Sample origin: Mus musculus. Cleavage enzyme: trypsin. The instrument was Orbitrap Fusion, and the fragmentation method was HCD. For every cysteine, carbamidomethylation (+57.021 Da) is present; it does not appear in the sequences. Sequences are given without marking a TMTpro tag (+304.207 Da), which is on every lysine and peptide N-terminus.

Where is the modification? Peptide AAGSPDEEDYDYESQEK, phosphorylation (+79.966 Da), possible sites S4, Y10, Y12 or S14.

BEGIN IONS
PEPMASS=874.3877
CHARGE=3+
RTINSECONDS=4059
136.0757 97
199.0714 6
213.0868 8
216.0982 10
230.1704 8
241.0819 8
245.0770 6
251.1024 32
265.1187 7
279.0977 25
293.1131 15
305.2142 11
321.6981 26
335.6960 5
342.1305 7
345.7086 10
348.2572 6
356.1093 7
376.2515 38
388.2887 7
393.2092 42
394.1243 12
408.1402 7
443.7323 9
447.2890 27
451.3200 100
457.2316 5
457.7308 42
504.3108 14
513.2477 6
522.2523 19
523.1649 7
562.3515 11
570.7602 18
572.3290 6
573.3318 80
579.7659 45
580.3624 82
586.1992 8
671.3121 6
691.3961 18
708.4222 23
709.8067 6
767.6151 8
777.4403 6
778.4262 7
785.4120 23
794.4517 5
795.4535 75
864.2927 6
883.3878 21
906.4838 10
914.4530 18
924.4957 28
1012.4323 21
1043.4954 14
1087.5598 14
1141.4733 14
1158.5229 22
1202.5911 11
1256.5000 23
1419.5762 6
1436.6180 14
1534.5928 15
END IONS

The location is S4: AAGS[+79.9663]PDEEDYDYESQEK. Compatible with b6 at 883.3878, b7 at 1012.4323 and b9 at 1256.5000: S4. Not compatible: Y10. Evidence: b6 at 883.3878, b7 at 1012.4323 and b9 at 1256.5000. Fits S4. Does not fit Y12. The assignment to S4 agrees with y4 at 795.4535, y5 at 924.4957 and b9 at 1256.5000, while the assignment to S14 does not.

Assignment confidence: 0.99
Matched peaks: immonium Y (136.0757), internal PD (213.0868), internal SQ (216.0982), internal DE (245.0770), internal DY-CO (251.1024), internal YE-CO (265.1187), internal DY (279.0977), internal YE (293.1131), tag ion (305.2142), internal PDE (342.1305), y3-H2O++ (345.7086), a1 (348.2572), b1 (376.2515), internal DYD (394.1243), internal EDY (408.1402), b2 (447.2890), y1 (451.3200), b3 (504.3108), internal EDYD (523.1649), y2-H2O (562.3515), b4-H3PO4 (573.3318), y2 (580.3624), internal PDEED (586.1992), b4 (671.3121), y3-NH3 (691.3961), y3 (708.4222), y4-H2O (777.4403), y4-NH3 (778.4262), b6-H3PO4 (785.4120), y4 (795.4535), b6 (883.3878), y5-H2O (906.4838), b7-H3PO4 (914.4530), y5 (924.4957), b7 (1012.4323), b8-H3PO4 (1043.4954), y6 (1087.5598), b8 (1141.4733), b9-H3PO4 (1158.5229), y7 (1202.5911), b9 (1256.5000), b10 (1419.5762), b11-H3PO4 (1436.6180), b11 (1534.5928)